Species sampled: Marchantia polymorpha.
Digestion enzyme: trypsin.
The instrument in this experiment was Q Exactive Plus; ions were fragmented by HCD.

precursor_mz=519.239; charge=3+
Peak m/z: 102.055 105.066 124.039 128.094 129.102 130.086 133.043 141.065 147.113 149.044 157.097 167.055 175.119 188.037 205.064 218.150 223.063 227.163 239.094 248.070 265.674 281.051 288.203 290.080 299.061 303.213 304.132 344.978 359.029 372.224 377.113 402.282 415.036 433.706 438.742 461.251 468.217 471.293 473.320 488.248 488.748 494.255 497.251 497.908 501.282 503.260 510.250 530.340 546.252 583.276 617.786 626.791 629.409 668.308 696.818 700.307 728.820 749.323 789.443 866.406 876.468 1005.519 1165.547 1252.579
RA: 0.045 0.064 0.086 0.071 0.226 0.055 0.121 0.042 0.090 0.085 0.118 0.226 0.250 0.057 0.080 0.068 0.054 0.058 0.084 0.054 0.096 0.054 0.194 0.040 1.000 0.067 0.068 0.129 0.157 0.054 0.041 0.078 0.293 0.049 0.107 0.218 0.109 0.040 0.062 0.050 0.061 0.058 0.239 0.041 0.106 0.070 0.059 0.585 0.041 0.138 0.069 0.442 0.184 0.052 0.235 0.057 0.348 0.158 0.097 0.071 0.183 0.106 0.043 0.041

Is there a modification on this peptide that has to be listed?
Yes. Present: oxidation on M3, carbamidomethylation on C5 and carbamidomethylation on C8.

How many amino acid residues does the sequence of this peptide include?
The peptide is 14 residues long.

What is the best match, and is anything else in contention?
VGM[Oxidation]SC[Carbamidomethyl]ESC[Carbamidomethyl]VGAVKR
Estimated probability: 99%
Lower-ranked matches: nothing close

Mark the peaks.
530.34 y(5), 626.79 y(11) 2+, 728.82 y(13) 2+, 175.12 y(1), 696.82 y(13)-CH4SO 2+, 129.10 a(2), 629.41 y(6), 876.47 y(8), 583.28 y(10) 2+, 133.04 imm. C(cam), 157.10 b(2), 438.74 y(8) 2+, 1005.52 y(9), 789.44 y(7), 265.67 y(5) 2+, 205.06 GM[Oxidation] internal, 402.28 y(3), 503.26 y(9) 2+, 617.79 y(11)-H2O 2+, 304.13 b(3), 303.21 y(2), 473.32 y(4), 494.26 y(9)-H2O 2+, 700.31 y(12) 2+, 248.07 SC[Carbamidomethyl] internal, 668.31 y(12)-CH4SO 2+, 102.06 imm. E, 1165.55 y(10), 1252.58 y(11), 377.11 SC[Carbamidomethyl]E internal, 497.91 precursor-CH4SO 3+, 290.08 C[Carbamidomethyl]E internal